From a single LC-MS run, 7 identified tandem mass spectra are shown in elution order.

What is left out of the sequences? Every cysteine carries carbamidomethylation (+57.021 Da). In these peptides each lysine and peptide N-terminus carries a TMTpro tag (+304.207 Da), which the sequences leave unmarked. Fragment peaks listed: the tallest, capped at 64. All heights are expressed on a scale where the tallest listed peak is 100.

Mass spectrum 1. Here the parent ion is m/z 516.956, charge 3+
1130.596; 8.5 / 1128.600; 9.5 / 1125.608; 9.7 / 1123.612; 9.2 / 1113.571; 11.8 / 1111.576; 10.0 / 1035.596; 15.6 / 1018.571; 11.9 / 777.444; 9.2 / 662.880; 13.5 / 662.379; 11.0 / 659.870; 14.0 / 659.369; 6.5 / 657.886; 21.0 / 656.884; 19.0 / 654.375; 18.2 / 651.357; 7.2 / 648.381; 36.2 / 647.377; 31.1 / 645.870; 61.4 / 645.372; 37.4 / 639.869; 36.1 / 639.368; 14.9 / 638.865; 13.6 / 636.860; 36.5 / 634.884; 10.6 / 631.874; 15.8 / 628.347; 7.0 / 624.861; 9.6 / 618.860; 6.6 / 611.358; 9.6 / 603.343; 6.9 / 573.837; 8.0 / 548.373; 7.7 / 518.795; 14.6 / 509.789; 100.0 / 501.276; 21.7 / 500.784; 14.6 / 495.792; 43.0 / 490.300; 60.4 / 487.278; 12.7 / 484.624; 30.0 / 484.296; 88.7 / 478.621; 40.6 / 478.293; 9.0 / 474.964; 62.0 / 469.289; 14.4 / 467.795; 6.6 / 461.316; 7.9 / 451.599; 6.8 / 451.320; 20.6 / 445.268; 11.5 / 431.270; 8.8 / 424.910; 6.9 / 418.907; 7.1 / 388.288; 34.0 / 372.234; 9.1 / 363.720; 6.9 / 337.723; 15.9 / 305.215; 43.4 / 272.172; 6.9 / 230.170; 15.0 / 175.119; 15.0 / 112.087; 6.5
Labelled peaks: 451.32 y1 +K | 461.32 b1 +R | 337.72 b3(2+) +RG | 777.44 y4-98 | 495.79 y6-98(2+) | 372.23 b4-98(2+) | 500.78 b6-98(2+) | 484.30 p-98(3+) | 112.09 R-17 immonium | 305.22 tag ion
Interpretation: RRGS[+79.9663]QEK - 0.99

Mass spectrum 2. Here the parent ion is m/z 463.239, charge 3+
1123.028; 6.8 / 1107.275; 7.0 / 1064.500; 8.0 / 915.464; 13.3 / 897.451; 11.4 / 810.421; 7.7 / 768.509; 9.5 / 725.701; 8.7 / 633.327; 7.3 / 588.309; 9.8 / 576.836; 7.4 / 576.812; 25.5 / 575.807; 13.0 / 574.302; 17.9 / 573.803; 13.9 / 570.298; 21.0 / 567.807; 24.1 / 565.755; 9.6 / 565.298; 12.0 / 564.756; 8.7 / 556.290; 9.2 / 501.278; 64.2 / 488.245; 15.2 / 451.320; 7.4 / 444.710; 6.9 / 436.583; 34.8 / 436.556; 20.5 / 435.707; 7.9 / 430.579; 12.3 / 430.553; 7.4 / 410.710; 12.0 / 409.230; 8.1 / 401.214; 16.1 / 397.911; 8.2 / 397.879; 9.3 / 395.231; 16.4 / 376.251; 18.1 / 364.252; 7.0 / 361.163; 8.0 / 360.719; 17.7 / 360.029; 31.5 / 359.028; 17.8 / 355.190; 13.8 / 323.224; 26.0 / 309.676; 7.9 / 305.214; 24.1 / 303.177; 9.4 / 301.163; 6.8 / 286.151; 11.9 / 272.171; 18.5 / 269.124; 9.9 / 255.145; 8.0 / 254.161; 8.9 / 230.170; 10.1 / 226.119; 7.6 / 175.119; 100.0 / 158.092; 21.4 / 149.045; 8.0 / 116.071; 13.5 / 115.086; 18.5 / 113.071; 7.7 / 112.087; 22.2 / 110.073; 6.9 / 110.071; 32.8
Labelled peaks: 175.12 y1 +R | 303.18 y2 +Q | 501.28 y4 +PT | 376.25 b1 +A | 360.72 b4(2+) +STR | 158.09 y1-17 | 286.15 y2-17 | 570.30 y5-98 | 395.23 b5-98(2+) | 435.71 b5-17(2+) | 430.58 p-98(3+) | 112.09 R-17 immonium | 305.21 tag ion
Interpretation: ASTRS[+79.9663]PTQR - 0.90; AS[+79.9663]TRSPTQR - 0.05
These differ only in where the modification sits.

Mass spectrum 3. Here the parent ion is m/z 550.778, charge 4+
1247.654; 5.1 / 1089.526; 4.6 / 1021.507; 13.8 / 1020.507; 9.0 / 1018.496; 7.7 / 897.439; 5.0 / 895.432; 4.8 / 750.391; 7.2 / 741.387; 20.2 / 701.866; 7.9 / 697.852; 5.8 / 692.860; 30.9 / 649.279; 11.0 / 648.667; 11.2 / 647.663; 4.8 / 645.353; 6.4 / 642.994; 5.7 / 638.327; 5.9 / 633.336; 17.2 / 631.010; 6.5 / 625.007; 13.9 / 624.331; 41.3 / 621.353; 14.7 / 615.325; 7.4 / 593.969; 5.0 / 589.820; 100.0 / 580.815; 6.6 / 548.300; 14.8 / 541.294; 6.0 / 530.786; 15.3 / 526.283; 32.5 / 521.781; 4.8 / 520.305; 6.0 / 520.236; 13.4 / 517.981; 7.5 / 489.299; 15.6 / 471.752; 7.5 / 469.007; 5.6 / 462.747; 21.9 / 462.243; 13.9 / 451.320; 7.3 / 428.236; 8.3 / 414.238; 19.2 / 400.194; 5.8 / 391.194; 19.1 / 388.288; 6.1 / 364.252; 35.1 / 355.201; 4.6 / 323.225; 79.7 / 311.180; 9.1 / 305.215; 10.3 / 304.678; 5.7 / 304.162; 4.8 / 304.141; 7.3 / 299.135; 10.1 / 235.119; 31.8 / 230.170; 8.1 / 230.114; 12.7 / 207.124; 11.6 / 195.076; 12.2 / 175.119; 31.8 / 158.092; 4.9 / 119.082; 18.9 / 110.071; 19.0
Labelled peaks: 175.12 y1 +R | 304.16 y2 +E | 391.19 y3 +S | 520.24 y4 +E | 649.28 y5 +E | 541.29 y6(2+) +K | 589.82 y7(2+) +P | 621.35 b3 +TQS | 428.24 b5(2+) +PH | 158.09 y1-17 | 580.82 y7-18(2+) | 1247.65 y8-98 | 624.33 y8-98(2+) | 692.86 y9-98(2+) | 741.39 y10-98(2+) | 462.75 b6-98(2+) | 526.28 p-98(4+) | 207.12 int. PH-28 | 235.12 int. PH | 110.07 H immonium | 305.22 tag ion
Interpretation: TQSPHS[+79.9663]PKEESER - 0.99

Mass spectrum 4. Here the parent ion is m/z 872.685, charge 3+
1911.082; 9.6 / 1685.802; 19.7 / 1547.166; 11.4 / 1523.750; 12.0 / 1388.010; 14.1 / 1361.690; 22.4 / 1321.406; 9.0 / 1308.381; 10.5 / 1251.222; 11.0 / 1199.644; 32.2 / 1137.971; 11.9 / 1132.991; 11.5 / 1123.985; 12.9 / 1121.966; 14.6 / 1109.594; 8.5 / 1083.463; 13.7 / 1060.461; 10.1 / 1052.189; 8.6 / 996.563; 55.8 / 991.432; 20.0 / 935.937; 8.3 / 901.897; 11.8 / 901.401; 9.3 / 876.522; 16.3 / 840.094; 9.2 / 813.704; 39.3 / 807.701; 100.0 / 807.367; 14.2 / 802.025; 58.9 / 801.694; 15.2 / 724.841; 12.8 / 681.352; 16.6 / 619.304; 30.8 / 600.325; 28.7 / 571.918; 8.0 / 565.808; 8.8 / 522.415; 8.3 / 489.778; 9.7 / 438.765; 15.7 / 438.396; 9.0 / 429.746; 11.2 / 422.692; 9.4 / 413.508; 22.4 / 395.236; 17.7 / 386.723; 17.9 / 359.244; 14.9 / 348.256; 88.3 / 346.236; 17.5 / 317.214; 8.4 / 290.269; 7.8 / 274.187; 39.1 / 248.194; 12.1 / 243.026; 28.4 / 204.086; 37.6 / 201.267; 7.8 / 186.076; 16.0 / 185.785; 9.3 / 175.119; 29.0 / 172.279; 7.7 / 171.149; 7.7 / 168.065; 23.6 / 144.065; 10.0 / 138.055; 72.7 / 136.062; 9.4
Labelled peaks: 175.12 y1 +R | 274.19 y2 +V | 619.30 y5 +SEE | 991.43 y8 +EQD | 395.24 b4(2+) | 422.69 y7-18(2+) | 386.72 b4-17(2+) | 429.75 b5-98(2+)
Interpretation: RRGDS[+79.9663]ES[+79.9663]EEDEQDSEEVR - 0.90

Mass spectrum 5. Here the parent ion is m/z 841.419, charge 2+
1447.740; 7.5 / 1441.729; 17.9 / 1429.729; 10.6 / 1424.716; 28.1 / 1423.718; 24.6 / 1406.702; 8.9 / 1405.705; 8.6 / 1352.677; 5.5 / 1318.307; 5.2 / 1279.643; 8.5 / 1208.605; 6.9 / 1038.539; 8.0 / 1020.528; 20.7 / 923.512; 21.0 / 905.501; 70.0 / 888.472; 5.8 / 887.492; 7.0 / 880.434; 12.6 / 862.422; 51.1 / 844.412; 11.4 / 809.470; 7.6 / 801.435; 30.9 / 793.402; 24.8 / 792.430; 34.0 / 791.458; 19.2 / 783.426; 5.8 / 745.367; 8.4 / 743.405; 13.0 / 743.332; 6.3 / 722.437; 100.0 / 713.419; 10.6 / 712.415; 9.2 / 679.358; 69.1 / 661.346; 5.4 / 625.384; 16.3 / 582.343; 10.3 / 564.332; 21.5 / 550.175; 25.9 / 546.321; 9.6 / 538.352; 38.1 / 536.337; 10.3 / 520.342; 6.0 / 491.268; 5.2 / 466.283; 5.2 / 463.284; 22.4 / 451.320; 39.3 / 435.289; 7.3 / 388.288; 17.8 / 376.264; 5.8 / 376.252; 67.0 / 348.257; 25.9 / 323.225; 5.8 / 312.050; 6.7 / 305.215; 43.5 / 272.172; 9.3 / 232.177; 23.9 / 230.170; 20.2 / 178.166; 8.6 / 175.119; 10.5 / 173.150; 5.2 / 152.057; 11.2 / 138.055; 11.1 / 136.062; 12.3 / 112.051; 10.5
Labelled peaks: 451.32 y1 +K | 538.35 y2 +S | 625.38 y3 +S | 722.44 y4 +P | 376.25 b1 +A | 463.28 b2 +S | 564.33 b3 +T | 679.36 b4 +D | 793.40 b5 +N | 520.34 y2-18 | 791.46 y5-98 | 905.50 y6-98 | 1020.53 y7-98 | 1208.61 y9-98 | 546.32 b3-18 | 661.35 b4-18 | 862.42 b6-98 | 348.26 a1 | 435.29 a2 | 536.34 a3 | 792.43 p-98(2+) | 305.22 tag ion
Interpretation: ASTDNS[+79.9663]PSSK - 0.99

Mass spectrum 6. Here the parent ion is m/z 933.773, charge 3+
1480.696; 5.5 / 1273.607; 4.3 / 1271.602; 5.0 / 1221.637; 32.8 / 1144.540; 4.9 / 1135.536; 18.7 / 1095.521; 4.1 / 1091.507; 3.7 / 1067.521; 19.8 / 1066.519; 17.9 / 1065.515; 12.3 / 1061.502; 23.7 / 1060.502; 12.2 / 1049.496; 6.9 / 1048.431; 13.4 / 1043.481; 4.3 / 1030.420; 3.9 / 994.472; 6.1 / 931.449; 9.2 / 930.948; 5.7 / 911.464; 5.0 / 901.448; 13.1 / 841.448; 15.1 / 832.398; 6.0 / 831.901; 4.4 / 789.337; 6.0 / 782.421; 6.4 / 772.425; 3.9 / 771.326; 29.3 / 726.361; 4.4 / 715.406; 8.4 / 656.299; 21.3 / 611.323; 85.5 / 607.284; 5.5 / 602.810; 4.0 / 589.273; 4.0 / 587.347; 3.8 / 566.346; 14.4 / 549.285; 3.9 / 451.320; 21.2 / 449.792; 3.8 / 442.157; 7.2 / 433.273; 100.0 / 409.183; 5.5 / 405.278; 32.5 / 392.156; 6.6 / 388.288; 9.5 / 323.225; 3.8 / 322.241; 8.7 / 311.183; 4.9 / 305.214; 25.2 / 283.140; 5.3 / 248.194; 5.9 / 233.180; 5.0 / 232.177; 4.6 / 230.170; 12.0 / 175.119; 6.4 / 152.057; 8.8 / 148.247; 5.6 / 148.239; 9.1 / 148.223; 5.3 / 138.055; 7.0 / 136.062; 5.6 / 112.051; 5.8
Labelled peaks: 451.32 y1 +K | 566.35 y2 +D | 782.42 y4 +TD | 911.46 y5 +E | 1221.64 y8 +PGR | 611.32 y8(2+) | 831.90 y12(2+) | 930.95 y14(2+) +PT | 433.27 b1 +Q | 587.35 b3 +PG | 715.41 b4 +Q | 772.43 b5 +G | 602.81 y8-17(2+) | 841.45 b6-98 | 1480.70 b12-98 | 405.28 a1 | 283.14 int. PGQ | 311.18 int. PGR | 442.16 int. PDND | 656.30 int. PGRETD | 305.21 tag ion | 832.40 y12(2+) isotope | 931.45 y14(2+) isotope
Interpretation: QPGQGS[+79.9663]PTPDNDPGRETDDK - 0.98

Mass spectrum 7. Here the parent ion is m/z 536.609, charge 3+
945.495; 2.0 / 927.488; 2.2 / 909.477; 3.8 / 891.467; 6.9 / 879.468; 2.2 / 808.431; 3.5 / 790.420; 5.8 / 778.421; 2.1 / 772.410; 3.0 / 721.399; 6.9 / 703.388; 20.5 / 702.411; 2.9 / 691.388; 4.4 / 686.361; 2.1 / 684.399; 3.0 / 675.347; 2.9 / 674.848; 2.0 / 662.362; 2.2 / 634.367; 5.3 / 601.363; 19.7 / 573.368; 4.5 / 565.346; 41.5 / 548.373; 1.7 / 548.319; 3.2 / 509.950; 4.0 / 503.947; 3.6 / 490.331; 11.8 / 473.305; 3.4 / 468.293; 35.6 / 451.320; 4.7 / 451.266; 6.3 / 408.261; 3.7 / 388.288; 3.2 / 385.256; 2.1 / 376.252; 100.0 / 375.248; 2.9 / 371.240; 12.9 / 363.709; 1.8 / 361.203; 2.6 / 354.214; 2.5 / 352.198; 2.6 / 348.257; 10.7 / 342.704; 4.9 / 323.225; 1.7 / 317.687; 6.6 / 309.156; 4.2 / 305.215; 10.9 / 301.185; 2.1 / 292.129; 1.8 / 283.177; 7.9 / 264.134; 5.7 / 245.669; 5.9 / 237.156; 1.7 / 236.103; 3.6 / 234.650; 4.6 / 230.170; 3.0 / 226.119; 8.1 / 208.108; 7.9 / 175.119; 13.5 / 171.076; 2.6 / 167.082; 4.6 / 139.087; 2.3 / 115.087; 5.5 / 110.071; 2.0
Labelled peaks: 175.12 y1 +R | 371.24 y3 +PV | 468.29 y4 +P | 234.65 y4(2+) | 565.35 y5 +P | 283.18 y5(2+) | 376.25 b1 +A | 473.31 b2 +P | 601.36 b3 +Q | 702.41 b4 +T | 354.21 y3-17 | 451.27 y4-17 | 548.32 y5-17 | 634.37 y6-98 | 317.69 y6-98(2+) | 721.40 y7-98 | 361.20 y7-98(2+) | 808.43 y8-98 | 909.48 y9-98 | 684.40 b4-18 | 772.41 b5-17 | 945.50 b7-98 | 348.26 a1 | 573.37 a3 | 503.95 p-98(3+) | 226.12 int. PQ | 305.22 tag ion
Interpretation: APQTSSS[+79.9663]PPPVR - 0.98

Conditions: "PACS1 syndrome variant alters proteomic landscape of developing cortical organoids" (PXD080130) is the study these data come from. Sample source (organism): Homo sapiens. Organoids were sonicated and digested with trypsin on S-Traps, then labelled in five TMTpro 16-plexes with a pooled reference channel. Peptides were split for high-pH reverse-phase fractionation (8 fractions) and Fe-NTA phosphopeptide enrichment (5 fractions), then analysed on an Orbitrap Fusion Lumos. Conditions of this sample: material: cortical organoids. Digestion was done with trypsin. Fragmentation: HCD; instrument: Orbitrap Fusion Lumos.